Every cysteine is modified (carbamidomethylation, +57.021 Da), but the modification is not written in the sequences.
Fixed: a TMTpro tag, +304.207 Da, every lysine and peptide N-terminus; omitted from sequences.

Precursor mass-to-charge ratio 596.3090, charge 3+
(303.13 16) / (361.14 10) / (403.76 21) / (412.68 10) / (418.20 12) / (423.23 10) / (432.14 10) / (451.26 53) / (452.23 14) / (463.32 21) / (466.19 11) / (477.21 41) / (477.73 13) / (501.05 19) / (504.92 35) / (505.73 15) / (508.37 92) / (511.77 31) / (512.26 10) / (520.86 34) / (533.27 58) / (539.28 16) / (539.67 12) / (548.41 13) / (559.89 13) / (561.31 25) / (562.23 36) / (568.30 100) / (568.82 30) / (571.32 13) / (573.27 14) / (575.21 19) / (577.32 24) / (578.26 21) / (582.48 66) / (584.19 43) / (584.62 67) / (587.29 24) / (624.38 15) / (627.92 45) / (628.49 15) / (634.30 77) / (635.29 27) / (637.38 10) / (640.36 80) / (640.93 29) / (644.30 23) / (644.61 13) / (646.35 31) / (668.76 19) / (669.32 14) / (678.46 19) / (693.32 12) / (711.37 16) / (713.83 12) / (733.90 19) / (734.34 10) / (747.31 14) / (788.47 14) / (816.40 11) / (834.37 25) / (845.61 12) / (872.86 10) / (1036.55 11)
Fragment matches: y2 303.13, y3 418.20, y4 533.27, y5 634.30, y6 747.31, y7 834.37, y10 2+ 582.48, b3 624.38, b4 711.37, b6 2+ 477.21, b7 2+ 520.86, b8 2+ 577.32, b9 2+ 627.92, b4-H2O 693.32, b7-H2O 2+ 511.77, b8-H2O 2+ 568.30, y5 13C 635.29
Candidate: GYVSLESLTDDQR
Posterior probability: 99%
Molecular formula: C70[13C]7H124N18[15N]2O28
Precursor mass error: -1.0 ppm
Share of listed intensity explained: 37%
Bond coverage: 8 of 12
Organism: Streptomyces formicae

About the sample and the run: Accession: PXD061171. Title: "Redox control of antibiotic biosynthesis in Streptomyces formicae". The sample was sourced from Streptomyces formicae. Sample conditions: material: whole-cell biomass; medium: SFM agar; time: 5 days growth. Digestion enzyme: trypsin. These are CID spectra acquired on Orbitrap Eclipse. MS2 resolution: low (0.5 m/z tolerance).